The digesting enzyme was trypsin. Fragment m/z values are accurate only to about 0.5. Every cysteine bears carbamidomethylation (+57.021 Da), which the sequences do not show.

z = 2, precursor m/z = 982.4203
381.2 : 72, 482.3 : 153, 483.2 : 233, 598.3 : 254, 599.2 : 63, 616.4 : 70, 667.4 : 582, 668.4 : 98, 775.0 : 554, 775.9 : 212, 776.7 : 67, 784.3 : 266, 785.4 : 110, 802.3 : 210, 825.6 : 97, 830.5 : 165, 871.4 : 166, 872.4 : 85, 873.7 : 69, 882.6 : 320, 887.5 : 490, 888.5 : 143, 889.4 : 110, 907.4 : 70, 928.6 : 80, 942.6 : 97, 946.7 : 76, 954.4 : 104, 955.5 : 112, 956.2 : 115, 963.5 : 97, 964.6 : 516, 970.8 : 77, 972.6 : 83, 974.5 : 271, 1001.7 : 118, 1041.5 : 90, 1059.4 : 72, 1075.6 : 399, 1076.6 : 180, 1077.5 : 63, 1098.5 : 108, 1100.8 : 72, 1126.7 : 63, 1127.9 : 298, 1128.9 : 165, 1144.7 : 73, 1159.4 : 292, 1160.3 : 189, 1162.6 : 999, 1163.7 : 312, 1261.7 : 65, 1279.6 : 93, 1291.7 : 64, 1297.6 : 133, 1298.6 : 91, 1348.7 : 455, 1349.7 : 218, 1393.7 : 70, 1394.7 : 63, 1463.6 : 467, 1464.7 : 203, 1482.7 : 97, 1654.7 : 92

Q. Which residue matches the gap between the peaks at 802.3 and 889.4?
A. Gap: 87.1 | Match: serine (S) | Residue mass: 87.0

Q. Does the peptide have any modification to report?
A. The answer is no.

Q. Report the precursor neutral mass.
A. The value is 1962.826 Da, the product of (m/z − 1.00728) and 2.

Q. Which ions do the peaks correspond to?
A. {"y3 +AYK": 381.2, "y4 +T": 482.3, "y6 +GQ": 667.4, "y7 +Y": 830.5, "y8 +G": 887.5, "y9 +S": 974.5, "y10 +T": 1075.6, "y11 +S": 1162.6, "y12 +W": 1348.7, "y13 +D": 1463.6, "y14 2+ +W": 825.6, "y16 2+ +GG": 882.6, "b6": 616.4, "b7 +W": 802.3, "b8 +S": 889.4, "b10 +TS": 1077.5, "b12 +GY": 1297.6, "b14 +GQ": 1482.7, "b16 +TA": 1654.7, "y11-H2O": 1144.7, "b5-H2O": 483.2, "b6-H2O": 598.3, "b7-H2O": 784.3, "b8-H2O": 871.4, "b10-H2O": 1059.4, "b12-H2O": 1279.6, "b6-H2O M+1": 599.2, "y6 M+1": 668.4, "b7-H2O M+1": 785.4, "b8-H2O M+1": 872.4, "y8 M+1": 888.5, "y10 M+1": 1076.6, "y11 M+1": 1163.7, "b12 M+1": 1298.6, "y12 M+1": 1349.7, "y13 M+1": 1464.7}

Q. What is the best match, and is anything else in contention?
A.
  EAGGWDWSTSGYGQTAYK 99%

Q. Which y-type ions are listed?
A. y3, y4, y6, y7, y8, y9, y10, y11, y12, y13, y14 and y16.